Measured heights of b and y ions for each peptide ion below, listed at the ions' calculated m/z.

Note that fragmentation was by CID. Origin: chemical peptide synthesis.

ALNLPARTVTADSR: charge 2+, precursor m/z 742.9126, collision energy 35
262.151 37 y2
299.171 2 b3
593.831 2 y11++
648.331 2 y6
707.394 2 y13++
749.379 2 y7
936.562 2 b9
1037.610 1 b10
1108.647 2 b11
1223.674 100 b12
1310.706 2 b13

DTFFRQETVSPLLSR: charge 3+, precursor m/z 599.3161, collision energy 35
217.082 4 b2
262.151 5 y2
293.190 26 y5++
336.706 32 y6++
364.150 3 b3
375.235 12 y3
386.240 3 y7++
398.193 1 b6++
436.764 3 y8++
462.714 9 b7++
488.319 10 y4
511.219 2 b4
513.238 31 b8++
562.772 37 b9++
565.314 3 y10++
585.372 94 y5
606.288 4 b10++
643.365 8 y11++
654.815 2 b11++
667.320 3 b5
672.404 100 y6
711.357 7 b12++
716.899 30 y12++
767.899 7 b13++
771.472 19 y7
790.433 44 y13++
795.378 3 b6
811.415 2 b14++
872.520 7 y8
924.421 6 b7
1025.469 10 b8
1124.537 14 b9
1211.569 7 b10

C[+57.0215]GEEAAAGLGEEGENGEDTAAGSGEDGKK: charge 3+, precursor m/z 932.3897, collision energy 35
332.229 5 y3
347.102 9 b3
360.680 1 y7++
389.190 2 y8++
424.709 2 y9++
447.256 3 y4
460.228 2 y10++
476.145 6 b4
510.751 8 y11++
547.182 6 b5
568.265 4 y12++
618.219 11 b6
632.786 5 y13++
633.320 6 y6
661.297 21 y14++
689.256 12 b7
718.318 15 y15++
720.352 6 y7
746.277 11 b8
777.374 17 y8
782.840 5 y16++
811.350 19 y17++
848.411 9 y9
859.361 20 b9
875.872 16 y18++
916.383 8 b10
919.448 10 y10
940.393 1 y19++
968.904 76 y20++
1020.496 9 y11
1025.446 21 y21++
1045.426 15 b11
1053.957 100 y22++
1089.475 71 y23++
1124.994 62 y24++
1135.523 3 y12
1160.512 48 y25++
1174.468 5 b12
1225.033 30 y26++
1231.490 3 b13
1264.565 2 y13
1289.555 3 y27++
1318.066 2 y28++
1321.587 16 y14
1325.028 2 b28++
1360.532 4 b14
1621.694 1 y17

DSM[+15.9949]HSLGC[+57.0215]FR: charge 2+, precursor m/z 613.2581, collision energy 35
322.187 8 y2
350.102 5 b3
438.711 38 y7++
482.218 10 y3
487.161 13 b4
512.229 15 y8++
526.202 3 b9++
539.240 62 y4
555.745 100 y9++
574.193 21 b5
652.324 51 y5
687.277 10 b6
739.356 92 y6
744.298 5 b7
876.414 44 y7
904.329 5 b8
1051.397 5 b9

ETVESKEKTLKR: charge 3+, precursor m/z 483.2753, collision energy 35
175.119 10 y1
259.176 20 y4++
323.224 40 y5++
416.298 10 y3
466.240 10 b8++
495.309 80 y8++
517.346 30 y4
559.830 100 y9++
609.364 60 y10++
637.354 10 b11++
659.888 10 y11++

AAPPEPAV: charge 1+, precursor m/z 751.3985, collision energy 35
286.176 1 y3
466.230 7 b5
512.271 1 y5
609.324 100 y6
634.320 4 b7

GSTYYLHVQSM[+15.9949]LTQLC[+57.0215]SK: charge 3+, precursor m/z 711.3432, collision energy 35
234.145 7 y2
368.687 7 y6++
394.175 20 y3
409.172 2 b4
425.229 5 y7++
461.227 3 b8++
498.746 10 y8++
507.260 26 y4
525.256 8 b9++
542.262 11 y9++
568.772 8 b10++
572.235 8 b5
606.292 7 y10++
635.318 36 y5
642.290 13 b11++
655.826 11 y11++
685.319 18 b6
698.832 100 b12++
724.355 11 y12++
736.366 31 y6
749.356 26 b13++
780.897 30 y13++
813.385 20 b14++
822.378 8 b7
849.450 15 y7
862.429 57 y14++
869.927 23 b15++
921.446 7 b8
943.961 25 y15++
949.942 21 b16++
993.458 13 b17++
994.484 23 y16++
996.485 5 y8
1049.505 8 b9
1083.517 10 y9
1136.537 2 b10
1283.573 3 b11

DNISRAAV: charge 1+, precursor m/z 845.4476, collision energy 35
430.193 2 b4
586.294 8 b5
616.378 2 y6
657.331 3 b6
728.369 7 b7
730.421 100 y7